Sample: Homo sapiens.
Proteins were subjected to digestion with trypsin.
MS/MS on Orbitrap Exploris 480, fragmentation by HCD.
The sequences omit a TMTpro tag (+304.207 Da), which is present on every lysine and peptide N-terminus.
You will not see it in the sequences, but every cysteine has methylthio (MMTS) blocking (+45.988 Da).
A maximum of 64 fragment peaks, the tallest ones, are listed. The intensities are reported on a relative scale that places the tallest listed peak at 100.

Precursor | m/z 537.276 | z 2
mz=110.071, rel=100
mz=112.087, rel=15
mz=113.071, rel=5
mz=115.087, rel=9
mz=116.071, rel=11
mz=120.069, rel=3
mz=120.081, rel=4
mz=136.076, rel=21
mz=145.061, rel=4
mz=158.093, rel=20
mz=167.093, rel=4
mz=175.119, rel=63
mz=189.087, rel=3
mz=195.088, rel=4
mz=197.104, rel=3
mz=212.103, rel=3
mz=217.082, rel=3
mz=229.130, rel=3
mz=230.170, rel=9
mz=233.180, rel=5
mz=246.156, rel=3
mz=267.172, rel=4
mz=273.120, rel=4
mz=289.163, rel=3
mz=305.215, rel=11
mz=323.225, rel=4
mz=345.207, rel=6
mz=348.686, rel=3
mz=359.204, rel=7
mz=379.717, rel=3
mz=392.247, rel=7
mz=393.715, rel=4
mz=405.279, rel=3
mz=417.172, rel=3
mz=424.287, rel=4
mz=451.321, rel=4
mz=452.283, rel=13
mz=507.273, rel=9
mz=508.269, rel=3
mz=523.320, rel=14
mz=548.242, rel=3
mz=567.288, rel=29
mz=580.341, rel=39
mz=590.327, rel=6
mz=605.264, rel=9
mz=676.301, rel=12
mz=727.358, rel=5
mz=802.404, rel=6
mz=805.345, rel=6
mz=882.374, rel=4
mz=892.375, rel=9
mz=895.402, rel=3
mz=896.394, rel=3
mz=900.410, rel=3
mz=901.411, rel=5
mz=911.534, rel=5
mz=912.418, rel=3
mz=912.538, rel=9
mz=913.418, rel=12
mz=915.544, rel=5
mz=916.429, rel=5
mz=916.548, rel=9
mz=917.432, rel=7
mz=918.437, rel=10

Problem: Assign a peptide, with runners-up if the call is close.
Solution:
  SDYGTAR (prob. 98%)

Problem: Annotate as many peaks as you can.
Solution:
175.12	y1
567.29	y5
136.08	Y immonium
158.09	y1-NH3
112.09	R-NH3 immonium
305.22	whole tag
507.27	b2
392.25	b1
727.36	b4
229.13	y2-NH3
246.16	y2

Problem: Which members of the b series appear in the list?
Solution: b1, b2 and b4.

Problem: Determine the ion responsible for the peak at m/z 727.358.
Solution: m/z 727.358 = b4; the first 4 residues (SDYG), charge 1+.